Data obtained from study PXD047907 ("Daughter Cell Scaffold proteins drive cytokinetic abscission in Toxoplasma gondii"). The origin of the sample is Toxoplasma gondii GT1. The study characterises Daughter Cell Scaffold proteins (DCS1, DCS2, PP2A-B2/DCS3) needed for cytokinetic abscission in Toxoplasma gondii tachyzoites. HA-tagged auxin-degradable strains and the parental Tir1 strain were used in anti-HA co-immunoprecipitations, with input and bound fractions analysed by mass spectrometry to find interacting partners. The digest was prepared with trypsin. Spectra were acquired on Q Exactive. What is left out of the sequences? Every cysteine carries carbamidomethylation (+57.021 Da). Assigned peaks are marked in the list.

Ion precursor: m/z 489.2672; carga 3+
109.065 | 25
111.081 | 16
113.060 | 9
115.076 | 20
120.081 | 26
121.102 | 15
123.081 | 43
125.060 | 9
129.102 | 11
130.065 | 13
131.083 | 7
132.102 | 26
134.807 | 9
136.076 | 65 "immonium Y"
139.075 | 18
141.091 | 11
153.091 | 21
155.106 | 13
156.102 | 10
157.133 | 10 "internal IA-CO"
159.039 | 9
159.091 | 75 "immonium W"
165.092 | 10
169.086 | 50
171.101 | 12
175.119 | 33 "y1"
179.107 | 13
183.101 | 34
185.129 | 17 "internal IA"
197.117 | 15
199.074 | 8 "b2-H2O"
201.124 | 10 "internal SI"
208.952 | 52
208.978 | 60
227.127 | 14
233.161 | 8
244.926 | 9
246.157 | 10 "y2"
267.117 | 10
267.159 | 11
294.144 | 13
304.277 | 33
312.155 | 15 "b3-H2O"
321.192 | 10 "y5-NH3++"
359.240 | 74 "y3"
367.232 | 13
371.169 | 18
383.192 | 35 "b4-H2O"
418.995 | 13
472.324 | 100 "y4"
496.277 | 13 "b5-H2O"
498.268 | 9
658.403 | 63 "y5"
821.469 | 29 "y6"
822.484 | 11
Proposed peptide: ESIALMYWLLAR [0.99]
Mods: none; Monoisotopic mass: 1464.7799 Da; Error: -0.1 ppm; Intensity explained: 44%; Bonds covered: 6 of 11; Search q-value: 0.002; Precursor neutral mass: 1464.780 Da; Residues whose order the peaks leave open: E1-M6